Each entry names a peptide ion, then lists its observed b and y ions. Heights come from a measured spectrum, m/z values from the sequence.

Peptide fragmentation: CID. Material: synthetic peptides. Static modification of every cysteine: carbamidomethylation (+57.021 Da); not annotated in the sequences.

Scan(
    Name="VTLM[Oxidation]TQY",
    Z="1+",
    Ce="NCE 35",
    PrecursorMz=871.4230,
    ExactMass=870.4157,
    productMz=[310.140,314.207,411.187,461.243,558.223,562.291,671.307,690.349,772.355],
    i=[32,11,86,301,150,150,279,999,54],
    assignment=["y(2)","b(3)","y(3)","b(4)","y(4)","b(5)","y(5)","b(6)","y(6)"]
)

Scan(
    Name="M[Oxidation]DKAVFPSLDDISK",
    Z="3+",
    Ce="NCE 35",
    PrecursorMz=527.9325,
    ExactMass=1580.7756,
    productMz=[345.687,347.229,354.673,389.203,403.199,437.729,446.715,462.202,503.257,511.264,561.270,577.283,660.364,674.826,690.367,708.339,777.399,874.452],
    i=[20,30,240,20,50,999,90,20,40,180,240,100,10,10,80,609,80,170],
    assignment=["y(6) 2+","y(3)","b(6) 2+","y(7) 2+","b(7) 2+","y(8) 2+","b(8) 2+","b(4)","b(9) 2+","y(9) 2+","b(5)","y(5)","y(12) 2+","b(12) 2+","y(6)","b(6)","y(7)","y(8)"]
)

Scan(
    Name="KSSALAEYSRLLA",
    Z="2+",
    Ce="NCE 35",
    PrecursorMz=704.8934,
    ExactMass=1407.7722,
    productMz=[216.134,374.203,469.235,472.324,487.287,547.285,558.325,559.356,603.828,660.370,687.367,722.420,850.430,851.462,922.499,937.463,1035.583,1093.564,1106.620,1193.652,1206.648,1280.684],
    i=[10,20,30,50,90,170,100,130,340,999,170,240,60,280,519,20,180,20,70,150,20,250],
    assignment=["b(2)","b(4)","b(9) 2+","y(4)","b(5)","b(10) 2+","b(6)","y(5)","b(11) 2+","b(12) 2+","b(7)","y(6)","b(8)","y(7)","y(8)","b(9)","y(9)","b(10)","y(10)","y(11)","b(11)","y(12)"]
)